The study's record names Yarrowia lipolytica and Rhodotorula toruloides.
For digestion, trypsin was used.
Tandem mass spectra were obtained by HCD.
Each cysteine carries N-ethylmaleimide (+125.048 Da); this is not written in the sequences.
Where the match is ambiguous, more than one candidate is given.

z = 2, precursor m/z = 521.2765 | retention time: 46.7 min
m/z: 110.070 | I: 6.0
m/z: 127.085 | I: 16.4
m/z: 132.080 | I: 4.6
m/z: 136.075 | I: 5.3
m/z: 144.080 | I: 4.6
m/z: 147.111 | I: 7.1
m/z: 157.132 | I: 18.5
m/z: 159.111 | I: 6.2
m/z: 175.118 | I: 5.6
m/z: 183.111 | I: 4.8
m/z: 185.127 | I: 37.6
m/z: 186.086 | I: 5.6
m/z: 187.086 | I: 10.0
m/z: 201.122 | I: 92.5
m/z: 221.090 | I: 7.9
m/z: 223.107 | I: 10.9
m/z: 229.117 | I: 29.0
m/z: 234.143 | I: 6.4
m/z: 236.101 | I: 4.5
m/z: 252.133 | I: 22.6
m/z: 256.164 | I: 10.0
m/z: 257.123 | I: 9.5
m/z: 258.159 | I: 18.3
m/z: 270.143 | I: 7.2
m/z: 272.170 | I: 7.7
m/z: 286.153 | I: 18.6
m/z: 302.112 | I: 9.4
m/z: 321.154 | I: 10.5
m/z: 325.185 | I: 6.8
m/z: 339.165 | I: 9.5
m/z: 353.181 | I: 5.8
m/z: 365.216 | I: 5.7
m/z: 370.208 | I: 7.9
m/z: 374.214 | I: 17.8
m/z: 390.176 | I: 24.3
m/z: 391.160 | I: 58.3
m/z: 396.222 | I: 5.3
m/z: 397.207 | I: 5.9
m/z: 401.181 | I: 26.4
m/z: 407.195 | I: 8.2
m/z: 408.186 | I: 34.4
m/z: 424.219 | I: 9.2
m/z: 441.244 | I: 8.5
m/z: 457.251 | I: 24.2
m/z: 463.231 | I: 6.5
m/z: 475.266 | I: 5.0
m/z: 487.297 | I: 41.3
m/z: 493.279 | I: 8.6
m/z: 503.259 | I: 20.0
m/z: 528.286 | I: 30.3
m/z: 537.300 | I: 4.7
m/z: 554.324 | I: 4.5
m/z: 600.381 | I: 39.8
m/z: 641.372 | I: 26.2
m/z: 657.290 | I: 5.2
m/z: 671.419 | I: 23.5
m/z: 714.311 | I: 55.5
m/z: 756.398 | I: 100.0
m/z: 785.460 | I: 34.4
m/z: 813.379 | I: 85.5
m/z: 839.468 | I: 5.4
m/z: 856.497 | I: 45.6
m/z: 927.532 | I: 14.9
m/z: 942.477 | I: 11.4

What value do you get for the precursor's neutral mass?
Subtract 1.00728 from the m/z and multiply the result by 2: 1040.538 Da.

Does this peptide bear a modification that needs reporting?
No, nothing to report.

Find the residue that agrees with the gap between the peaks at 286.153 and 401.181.
Observed difference: 115.028. Matching residue: aspartate (D). Residue mass: 115.027.

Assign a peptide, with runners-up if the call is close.
VWDLAGQPR
Estimated confidence: confident
Not ruled out: nothing close

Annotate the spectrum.
756.398 y7; 528.286 y5; 401.181 b3; 641.372 y6; 457.251 y4; 286.153 b2; 258.159 a2; 942.477 y8; 257.123 internal AGQ; 272.170 y2; 463.231 y8-NH3++; 175.118 y1
Likely co-fragmented peptide: LAANAILAQR/2 at m/z 520.81, with 185.127 b2; 256.164 b3; 370.208 b4; 374.214 y3; 441.244 b5; 487.297 y4; 554.324 b6; 600.381 y5; 671.419 y6; 785.460 y7; 856.497 y8; 927.532 y9